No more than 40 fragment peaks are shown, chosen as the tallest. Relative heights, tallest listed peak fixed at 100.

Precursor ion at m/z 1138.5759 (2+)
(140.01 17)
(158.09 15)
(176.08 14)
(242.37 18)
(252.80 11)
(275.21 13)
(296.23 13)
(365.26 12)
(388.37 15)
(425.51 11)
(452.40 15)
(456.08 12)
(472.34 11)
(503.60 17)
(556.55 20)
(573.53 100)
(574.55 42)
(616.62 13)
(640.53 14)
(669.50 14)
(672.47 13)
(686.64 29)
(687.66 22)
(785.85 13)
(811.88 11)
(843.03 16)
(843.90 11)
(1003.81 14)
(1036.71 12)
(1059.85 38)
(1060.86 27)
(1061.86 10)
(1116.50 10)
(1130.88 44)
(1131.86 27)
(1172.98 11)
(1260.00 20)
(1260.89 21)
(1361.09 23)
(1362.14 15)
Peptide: LSLQNC[+57.0215]SLTEAGC[+57.0215]GVLPSTLR
Assignment confidence: 90%
Molecular formula: C94H162N28O33S2
Calculated mass: 2275.1301 Da
Mass error: +3.2 ppm
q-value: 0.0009
Measured neutral mass: 2275.137 Da
Marked peaks:
573.53 y5
1130.88 y11
574.55 y5 13C
1059.85 y10
686.64 y6
1131.86 y11 13C
1060.86 y10 13C
556.55 b5
1260.00 y12
785.85 y7
425.51 b4-17

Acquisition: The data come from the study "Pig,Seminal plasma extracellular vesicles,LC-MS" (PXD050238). Taxonomy: Sus scrofa domesticus. Peptides were generated by digestion with trypsin. Instrument: Orbitrap Fusion (fragmentation by HCD). Fragment masses are of low resolution, good to about 0.5 m/z.